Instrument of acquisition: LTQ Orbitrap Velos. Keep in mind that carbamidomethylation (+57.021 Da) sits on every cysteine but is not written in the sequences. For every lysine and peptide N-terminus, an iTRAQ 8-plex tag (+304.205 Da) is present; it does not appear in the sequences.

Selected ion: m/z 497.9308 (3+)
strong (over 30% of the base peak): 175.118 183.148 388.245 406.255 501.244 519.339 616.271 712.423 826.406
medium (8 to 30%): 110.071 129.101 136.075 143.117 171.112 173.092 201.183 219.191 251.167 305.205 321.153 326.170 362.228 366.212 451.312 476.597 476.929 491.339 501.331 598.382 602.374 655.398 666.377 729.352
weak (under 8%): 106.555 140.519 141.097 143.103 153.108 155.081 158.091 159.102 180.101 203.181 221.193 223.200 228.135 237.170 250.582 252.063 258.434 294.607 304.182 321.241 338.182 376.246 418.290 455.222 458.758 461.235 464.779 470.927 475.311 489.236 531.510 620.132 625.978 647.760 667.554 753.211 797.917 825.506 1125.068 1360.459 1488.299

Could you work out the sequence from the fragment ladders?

Taking the precursor at m/z 497.9308 with its charge of 3+, we get a neutral mass of 1490.771 Da.

y-ion series, C-terminus onward, starting at 19.018 (water plus a proton):
y1 175.118: +156.100 = R
y2 338.182: +163.064 = Y
y3 501.244: +163.062 = Y
y4 616.271: +115.027 = D
y5 729.352: +113.081 = L/I
y6 826.406: +97.054 = P
Delta mass, final y ion to intact peptide (MH+): 665.37 = a stretch that the mass alone does not identify

b ions in order from the N-terminus, measured from a proton (1.007):
b1 406.255: +405.248 = T with the terminal +304.21
b2 519.339: +113.084 = L/I
b3 666.377: +147.038 = M(+15.99)

The spectrum matches TLM[Oxidation]PIDYYR, whose calculated mass is 1490.775 Da. Telling L from I takes more than these masses.

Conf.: 99%
Fragment ions: 136.075 [Imm-Y] | 158.091 [y1-NH3+] | 175.118 [y1+] | 321.153 [y2-NH3+] | 326.170 [internal-PID] | 338.182 [y2+] | 406.255 [b1+] | 476.597 [prec-CH4SO+++] | 476.929 [prec-CH4SO+++ isotope] | 489.236 [internal-PIDY] | 501.244 [y3+] | 501.331 [b2-H2O+] | 519.339 [b2+] | 602.374 [b3-CH4SO+] | 616.271 [y4+] | 666.377 [b3+] | 729.352 [y5+] | 826.406 [y6+]